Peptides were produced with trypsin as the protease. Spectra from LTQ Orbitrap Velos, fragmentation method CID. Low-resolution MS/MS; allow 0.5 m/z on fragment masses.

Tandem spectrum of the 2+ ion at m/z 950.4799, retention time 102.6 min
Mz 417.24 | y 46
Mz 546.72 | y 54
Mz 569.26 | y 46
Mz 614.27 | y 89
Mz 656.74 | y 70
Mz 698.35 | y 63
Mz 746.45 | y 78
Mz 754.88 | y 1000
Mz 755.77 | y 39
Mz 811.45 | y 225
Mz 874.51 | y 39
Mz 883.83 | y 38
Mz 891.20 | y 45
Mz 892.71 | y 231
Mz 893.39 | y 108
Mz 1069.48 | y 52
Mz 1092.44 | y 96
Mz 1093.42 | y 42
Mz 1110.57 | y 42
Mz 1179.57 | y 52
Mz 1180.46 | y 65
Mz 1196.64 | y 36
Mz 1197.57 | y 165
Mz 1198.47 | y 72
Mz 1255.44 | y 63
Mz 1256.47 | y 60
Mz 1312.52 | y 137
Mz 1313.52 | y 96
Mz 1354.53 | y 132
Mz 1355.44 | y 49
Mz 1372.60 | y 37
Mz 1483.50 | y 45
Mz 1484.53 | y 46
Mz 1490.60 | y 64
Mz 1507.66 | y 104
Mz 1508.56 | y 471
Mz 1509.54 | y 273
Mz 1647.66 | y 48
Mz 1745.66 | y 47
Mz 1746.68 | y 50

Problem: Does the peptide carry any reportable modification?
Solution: Yes. Modification entry: a heavy SILAC label on R11 and a heavy SILAC label on K15.

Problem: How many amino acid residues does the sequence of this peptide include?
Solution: 15 residues.

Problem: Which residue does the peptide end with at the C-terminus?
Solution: K, that is, lysine.

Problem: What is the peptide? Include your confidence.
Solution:
1) DYIPVDQEELR(+10.01)DYVK(+8.01), secure, 99%

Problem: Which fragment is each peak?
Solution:
m/z 417.24: y3
m/z 656.74: y10 2+
m/z 698.35: y5
m/z 754.88: y12 2+
m/z 811.45: y6
m/z 892.71: y14 2+
m/z 1069.48: y8
m/z 1179.57: y9-H2O
m/z 1180.46: y9-NH3
m/z 1197.57: y9
m/z 1198.47: y9 M+1
m/z 1312.52: y10
m/z 1313.52: y10 M+1
m/z 1483.50: b12
m/z 1484.53: b12 M+1
m/z 1490.60: y12-H2O
m/z 1508.56: y12
m/z 1509.54: y12 M+1
m/z 1745.66: b14
m/z 1746.68: b14 M+1

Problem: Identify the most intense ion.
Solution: The m/z 754.88 peak is y12 2+, meaning the last 12 residues (PVDQEELRDYVK), charge 2+.

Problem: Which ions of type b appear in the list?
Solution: b12 and b14.